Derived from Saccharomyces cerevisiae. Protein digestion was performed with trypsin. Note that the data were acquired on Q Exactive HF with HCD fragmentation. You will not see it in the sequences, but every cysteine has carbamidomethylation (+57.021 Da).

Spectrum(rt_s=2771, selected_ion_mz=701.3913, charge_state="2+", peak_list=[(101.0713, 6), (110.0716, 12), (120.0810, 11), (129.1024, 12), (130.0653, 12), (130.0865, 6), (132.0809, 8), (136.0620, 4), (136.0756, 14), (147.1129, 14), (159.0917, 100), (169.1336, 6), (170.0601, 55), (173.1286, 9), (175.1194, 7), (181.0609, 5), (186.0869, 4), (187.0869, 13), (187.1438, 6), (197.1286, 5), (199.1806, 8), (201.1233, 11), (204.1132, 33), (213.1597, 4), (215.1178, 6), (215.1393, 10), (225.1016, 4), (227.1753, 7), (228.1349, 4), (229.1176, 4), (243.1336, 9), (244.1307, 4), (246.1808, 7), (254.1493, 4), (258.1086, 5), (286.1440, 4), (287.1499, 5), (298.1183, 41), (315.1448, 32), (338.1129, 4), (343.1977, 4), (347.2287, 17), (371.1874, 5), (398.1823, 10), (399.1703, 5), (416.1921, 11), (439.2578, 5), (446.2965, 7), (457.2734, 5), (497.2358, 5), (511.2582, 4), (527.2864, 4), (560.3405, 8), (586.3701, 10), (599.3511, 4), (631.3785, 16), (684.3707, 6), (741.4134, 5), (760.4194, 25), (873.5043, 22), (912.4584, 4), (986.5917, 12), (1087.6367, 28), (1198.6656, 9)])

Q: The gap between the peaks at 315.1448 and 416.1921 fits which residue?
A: For a gap of 101.0473, the match is threonine (T), with residue mass 101.0477.

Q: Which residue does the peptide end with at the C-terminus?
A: Lysine, written K.

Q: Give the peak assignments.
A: 147.1129: y1; 246.1808: y2; 347.2287: y3; 446.2965: y4; 560.3405: y5; 631.3785: y6; 760.4194: y7; 873.5043: y8; 986.5917: y9; 1087.6367: y10; 315.1448: b2; 416.1921: b3; 129.1024: y1-H2O; 130.0865: y1-NH3; 1198.6656: y11-NH3; 599.3511: y11-H2O^2; 298.1183: b2-NH3; 398.1823: b3-H2O; 399.1703: b3-NH3; 287.1499: a2; 173.1286: int. VT-CO; 186.0869: int. AN; 187.1438: int. TL-CO; 197.1286: int. TL-H2O; 199.1806: int. LI-CO; 201.1233: int. VT; 215.1393: int. TL; 227.1753: int. LI; 243.1336: int. IE; 343.1977: int. QTL; 101.0713: immonium Q; 159.0917: immonium W

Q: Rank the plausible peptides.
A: {"WQTLIEANVTVK": "firm, 99%"}

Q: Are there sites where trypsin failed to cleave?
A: Missed cleavages: none.

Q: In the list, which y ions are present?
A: y1, y2, y3, y4, y5, y6, y7, y8, y9 and y10.

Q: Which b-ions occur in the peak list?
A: b2 and b3.

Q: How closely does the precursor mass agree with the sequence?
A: The mass error is +1.2 ppm, as the calculated m/z is 701.3905.